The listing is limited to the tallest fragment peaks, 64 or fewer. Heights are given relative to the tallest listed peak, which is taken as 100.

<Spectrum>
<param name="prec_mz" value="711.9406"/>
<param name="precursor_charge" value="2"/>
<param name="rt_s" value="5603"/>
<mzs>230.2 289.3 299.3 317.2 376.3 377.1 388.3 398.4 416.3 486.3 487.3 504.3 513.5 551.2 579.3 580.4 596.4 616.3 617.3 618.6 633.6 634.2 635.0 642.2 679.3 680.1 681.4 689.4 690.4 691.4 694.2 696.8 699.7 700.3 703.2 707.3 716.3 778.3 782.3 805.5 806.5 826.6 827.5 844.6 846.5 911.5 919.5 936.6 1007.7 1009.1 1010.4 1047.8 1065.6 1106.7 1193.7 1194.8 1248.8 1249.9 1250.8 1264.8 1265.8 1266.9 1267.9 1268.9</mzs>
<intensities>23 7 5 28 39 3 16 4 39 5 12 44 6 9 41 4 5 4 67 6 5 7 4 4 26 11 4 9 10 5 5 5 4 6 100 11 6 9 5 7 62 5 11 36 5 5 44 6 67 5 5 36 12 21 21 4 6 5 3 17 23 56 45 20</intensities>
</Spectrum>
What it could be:
#1 (+229.16)-SVYQVLQK(+229.16): 99%
Modified residues: a TMT 6/10/11-plex tag on the N-terminus and a TMT 6/10/11-plex tag on K8
Elemental formula: C60[13C]8H113N13[15N]2O17
Calculated monoisotopic mass: 1421.8648 Da
Mass error: +1.3 ppm
Share of listed intensity explained: 64%
Cleavages seen: 7 of 7
Protein's organism: Paratrimastix pyriformis
Order not shown by the fragments: none
Peak annotations: 289.3 a1+; 317.2 b1+; 376.3 y1+; 388.3 a2+; 398.4 b2-H2O+; 416.3 b2+; 486.3 y2-H2O+; 487.3 y2-NH3+; 504.3 y2+; 579.3 b3+; 580.4 b3+ isotope; 617.3 y3+; 689.4 b4-H2O+; 690.4 b4-NH3+; 691.4 b4-NH3+ isotope; 703.2 p-H2O++; 707.3 b4+; 806.5 b5+; 826.6 y5-H2O+; 827.5 y5-NH3+; 844.6 y5+; 919.5 b6+; 1007.7 y6+; 1047.8 b7+; 1106.7 y7+

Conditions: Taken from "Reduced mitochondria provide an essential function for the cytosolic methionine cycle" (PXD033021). The biological material was derived from Paratrimastix pyriformis. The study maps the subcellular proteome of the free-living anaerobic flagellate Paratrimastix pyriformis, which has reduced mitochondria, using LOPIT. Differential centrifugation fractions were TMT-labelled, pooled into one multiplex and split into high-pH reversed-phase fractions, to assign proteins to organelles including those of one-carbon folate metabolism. Sample conditions: material: cells; tmt channels: differential centrifugation subcellular fractions (LOPIT). Proteolysis was carried out with trypsin. Note that the data were acquired on Orbitrap Fusion with CID fragmentation. Fragments were measured at unit resolution, so match them within 0.5 m/z.